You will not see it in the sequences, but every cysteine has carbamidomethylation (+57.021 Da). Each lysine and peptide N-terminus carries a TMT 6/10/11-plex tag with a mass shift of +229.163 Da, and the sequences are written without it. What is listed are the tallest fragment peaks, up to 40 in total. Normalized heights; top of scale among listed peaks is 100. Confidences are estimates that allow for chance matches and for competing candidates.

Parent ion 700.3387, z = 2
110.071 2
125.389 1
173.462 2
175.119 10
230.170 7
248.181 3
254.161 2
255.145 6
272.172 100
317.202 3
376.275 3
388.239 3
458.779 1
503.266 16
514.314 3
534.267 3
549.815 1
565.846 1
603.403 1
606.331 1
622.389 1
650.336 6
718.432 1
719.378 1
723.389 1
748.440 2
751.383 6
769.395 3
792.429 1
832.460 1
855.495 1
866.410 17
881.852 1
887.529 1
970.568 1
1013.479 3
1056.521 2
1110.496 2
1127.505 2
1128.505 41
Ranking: {"SADFTN(deam)FDPR": "confident"}
Modified residues: deamidation on N6; Calculated monoisotopic mass: 1398.6618 Da; Precursor error: +0.7 ppm; Matched intensity: 86%; Bond coverage: 9 of 9; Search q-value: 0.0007; Protein's organism: Homo sapiens; Observed mass: 1398.663 Da; Residues whose order the peaks leave open: none
Fragment annotation:
175.12 → y1
272.17 → y2
534.27 → y4
317.20 → b1
388.24 → b2
503.27 → b3
650.34 → b4
751.38 → b5
866.41 → b6
1013.48 → b7
1128.51 → b8
254.16 → y2-H2O
255.15 → y2-NH3
1110.50 → b8-H2O
723.39 → a5
230.17 → whole tag

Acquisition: Sampled organism(s): Homo sapiens. Sample details: material: sperm from semen; clinical group: normal. The protein sample was treated with trypsin for digestion. Tandem mass spectra were obtained on Orbitrap Fusion by means of HCD fragmentation.